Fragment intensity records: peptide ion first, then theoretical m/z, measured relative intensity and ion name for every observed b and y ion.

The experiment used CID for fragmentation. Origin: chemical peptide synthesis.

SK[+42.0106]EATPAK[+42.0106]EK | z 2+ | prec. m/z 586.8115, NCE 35
> 258.145 34 (b2)
> 276.155 9 (y2)
> 328.666 1 (b6^2)
> 387.187 29 (b3)
> 446.261 13 (y3)
> 449.237 2 (b8^2)
> 458.225 24 (b4)
> 513.759 7 (b9^2)
> 517.298 4 (y4)
> 543.295 15 (y9^2)
> 559.272 64 (b5)
> 614.351 100 (y5)
> 656.325 2 (b6)
> 715.398 28 (y6)
> 727.362 8 (b7)
> 786.436 31 (y7)
> 897.468 8 (b8)
> 915.478 37 (y8)
> 1026.510 11 (b9)

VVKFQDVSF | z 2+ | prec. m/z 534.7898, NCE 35
> 166.086 19 (y1)
> 199.144 23 (b2)
> 253.118 80 (y2)
> 301.687 6 (b5^2)
> 327.239 5 (b3)
> 352.187 5 (y3)
> 359.200 4 (b6^2)
> 408.734 4 (b7^2)
> 435.721 12 (y7^2)
> 452.250 24 (b8^2)
> 467.214 28 (y4)
> 474.307 11 (b4)
> 485.256 7 (y8^2)
> 595.272 6 (y5)
> 602.366 41 (b5)
> 717.393 9 (b6)
> 742.341 25 (y6)
> 816.461 100 (b7)
> 870.436 91 (y7)
> 903.493 38 (b8)
> 969.504 3 (y8)

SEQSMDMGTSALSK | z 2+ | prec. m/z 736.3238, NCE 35
> 234.145 16 (y2)
> 332.187 4 (y7^2)
> 345.140 4 (b3)
> 347.229 14 (y3)
> 397.707 4 (y8^2)
> 418.266 16 (y4)
> 432.173 10 (b4)
> 455.221 13 (y9^2)
> 505.298 32 (y5)
> 520.741 3 (y10^2)
> 563.213 14 (b5)
> 564.257 13 (y11^2)
> 606.346 22 (y6)
> 628.286 100 (y12^2)
> 663.367 77 (y7)
> 678.240 29 (b6)
> 692.808 22 (y13^2)
> 794.408 38 (y8)
> 809.280 36 (b7)
> 866.302 6 (b8)
> 909.435 77 (y9)
> 967.350 17 (b9)
> 1040.475 25 (y10)
> 1054.382 6 (b10)
> 1125.419 10 (b11)
> 1127.507 49 (y11)
> 1238.503 22 (b12)
> 1255.566 9 (y12)
> 1325.535 25 (b13)

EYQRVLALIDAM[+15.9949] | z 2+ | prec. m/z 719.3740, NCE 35
> 237.090 4 (y2)
> 352.117 37 (y3)
> 430.735 1 (b7^2)
> 465.201 31 (y4)
> 487.277 2 (b8^2)
> 543.819 3 (b9^2)
> 573.321 2 (y10^2)
> 577.273 2 (b4)
> 578.285 14 (y5)
> 601.332 2 (b10^2)
> 636.851 3 (b11^2)
> 649.323 19 (y6)
> 654.853 3 (y11^2)
> 676.341 5 (b5)
> 762.407 3 (y7)
> 789.425 19 (b6)
> 860.462 18 (b7)
> 861.475 6 (y8)
> 973.547 47 (b8)
> 1086.631 100 (b9)
> 1201.658 4 (b10)
> 1272.695 6 (b11)

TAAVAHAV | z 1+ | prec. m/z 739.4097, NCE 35
> 326.182 19 (y3)
> 397.219 11 (y4)
> 414.235 3 (b5)
> 496.288 7 (y5)
> 551.294 47 (b6)
> 567.325 7 (y6)
> 622.331 100 (b7)

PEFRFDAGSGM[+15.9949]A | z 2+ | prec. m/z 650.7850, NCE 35
> 237.090 5 (y2)
> 294.112 6 (y3)
> 374.171 2 (b3)
> 381.144 5 (y4)
> 432.206 1 (b7^2)
> 438.165 12 (y5)
> 460.717 2 (b8^2)
> 504.233 2 (b9^2)
> 509.202 14 (y6)
> 530.272 9 (b4)
> 532.743 17 (b10^2)
> 537.737 1 (y10^2)
> 602.259 2 (y11^2)
> 606.261 100 (b11^2)
> 624.229 17 (y7)
> 677.341 17 (b5)
> 771.298 7 (y8)
> 792.367 22 (b6)
> 863.405 32 (b7)
> 920.426 16 (b8)
> 1007.458 20 (b9)
> 1064.480 25 (b10)

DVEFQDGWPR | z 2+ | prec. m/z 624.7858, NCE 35
> 215.103 14 (b2)
> 272.172 100 (y2)
> 315.653 1 (y5^2)
> 344.145 19 (b3)
> 453.217 5 (y7^2)
> 458.251 12 (y3)
> 491.214 21 (b4)
> 515.273 27 (y4)
> 517.738 43 (y8^2)
> 567.272 8 (y9^2)
> 630.299 6 (y5)
> 734.299 10 (b6)
> 758.358 27 (y6)
> 791.321 7 (b7)
> 905.426 40 (y7)
> 977.400 84 (b8)
> 1034.469 26 (y8)
> 1074.453 4 (b9)

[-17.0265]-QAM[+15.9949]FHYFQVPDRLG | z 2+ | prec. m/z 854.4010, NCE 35
> 330.112 5 (b3)
> 345.224 16 (y3)
> 460.251 2 (y4)
> 557.304 100 (y5)
> 614.239 23 (b5)
> 616.315 13 (y10^2)
> 656.373 26 (y6)
> 682.292 2 (b11^2)
> 689.849 17 (y11^2)
> 760.343 15 (b12^2)
> 763.366 6 (y12^2)
> 777.302 25 (b6)
> 784.431 21 (y7)
> 798.885 4 (y13^2)
> 816.885 23 (b13^2)
> 924.371 13 (b7)
> 931.500 49 (y8)
> 1052.429 25 (b8)
> 1094.563 46 (y9)
> 1151.498 64 (b9)
> 1231.622 9 (y10)
> 1363.578 7 (b11)
> 1378.690 2 (y11)

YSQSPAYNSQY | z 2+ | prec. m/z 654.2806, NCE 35
> 251.103 2 (b2)
> 310.140 17 (y2)
> 379.161 9 (b3)
> 397.172 36 (y3)
> 466.193 65 (b4)
> 511.215 93 (y4)
> 563.246 90 (b5)
> 634.283 36 (b6)
> 674.278 26 (y5)
> 745.315 5 (y6)
> 797.346 89 (b7)
> 842.368 100 (y7)
> 911.389 22 (b8)
> 929.400 17 (y8)
> 998.421 17 (b9)
> 1057.458 4 (y9)
> 1126.480 31 (b10)

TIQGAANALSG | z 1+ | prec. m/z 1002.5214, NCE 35
> 471.256 3 (b5)
> 532.273 5 (y6)
> 542.293 8 (b6)
> 603.310 3 (y7)
> 656.336 10 (b7)
> 660.331 12 (y8)
> 727.373 57 (b8)
> 788.390 45 (y9)
> 840.457 100 (b9)
> 901.474 2 (y10)
> 927.489 93 (b10)